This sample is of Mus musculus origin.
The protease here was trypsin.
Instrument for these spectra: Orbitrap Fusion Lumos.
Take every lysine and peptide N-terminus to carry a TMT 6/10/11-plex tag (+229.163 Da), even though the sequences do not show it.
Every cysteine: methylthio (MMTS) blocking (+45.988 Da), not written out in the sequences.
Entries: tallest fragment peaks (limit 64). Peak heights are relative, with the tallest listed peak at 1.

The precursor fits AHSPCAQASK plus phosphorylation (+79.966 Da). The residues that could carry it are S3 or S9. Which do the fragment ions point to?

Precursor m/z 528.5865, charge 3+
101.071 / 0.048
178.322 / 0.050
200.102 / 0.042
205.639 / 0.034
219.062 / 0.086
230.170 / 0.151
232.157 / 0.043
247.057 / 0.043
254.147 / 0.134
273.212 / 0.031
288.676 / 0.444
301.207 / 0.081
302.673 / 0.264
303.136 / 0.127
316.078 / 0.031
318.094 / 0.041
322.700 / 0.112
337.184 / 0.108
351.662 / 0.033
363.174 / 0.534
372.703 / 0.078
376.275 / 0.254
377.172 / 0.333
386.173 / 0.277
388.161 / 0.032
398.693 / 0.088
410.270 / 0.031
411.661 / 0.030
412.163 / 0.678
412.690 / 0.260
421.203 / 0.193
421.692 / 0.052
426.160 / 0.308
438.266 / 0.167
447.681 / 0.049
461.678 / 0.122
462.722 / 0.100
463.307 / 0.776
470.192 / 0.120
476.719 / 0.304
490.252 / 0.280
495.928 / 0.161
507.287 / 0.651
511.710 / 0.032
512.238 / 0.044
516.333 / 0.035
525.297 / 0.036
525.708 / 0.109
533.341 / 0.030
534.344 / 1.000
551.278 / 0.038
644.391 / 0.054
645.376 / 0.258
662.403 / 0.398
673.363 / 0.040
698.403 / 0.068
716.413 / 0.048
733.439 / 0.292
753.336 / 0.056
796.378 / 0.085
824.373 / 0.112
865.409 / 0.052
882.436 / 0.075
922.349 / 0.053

It is on S3, making the peptide AHS[Phospho]PCAQASK. Supporting ion data: y2 at 463.307, y3 at 534.344 and y4 at 662.403. Fit: S3, not S9.

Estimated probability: 0.99
Explained peaks: 101.071 imm Q, 200.102 AQ internal, 219.062 PC-28 internal, 230.170 cleaved tag, 232.157 y2(2+), 247.057 PC internal, 254.147 b3-98(2+), 273.212 a1, 301.207 b1, 302.673 b4-98(2+), 303.136 b3(2+), 318.094 PCA internal, 322.700 y4-18(2+), 351.662 b4(2+), 376.275 y1, 377.172 b5-98(2+), 410.270 a2, 412.690 b6-98(2+), 426.160 b5(2+), 438.266 b2, 461.678 b6(2+), 463.307 y2, 476.719 b7-98(2+), 490.252 y7(2+), 495.928 parent-98(3+), 507.287 b3-98, 512.238 b8-98(2+), 516.333 y3-18, 525.708 b7(2+), 534.344 y3, 644.391 y4-18, 645.376 y4-17, 662.403 y4, 716.413 y5-17, 733.439 y5, 753.336 b5-98, 824.373 b6-98, 865.409 y6-17, 882.436 y6, 922.349 b6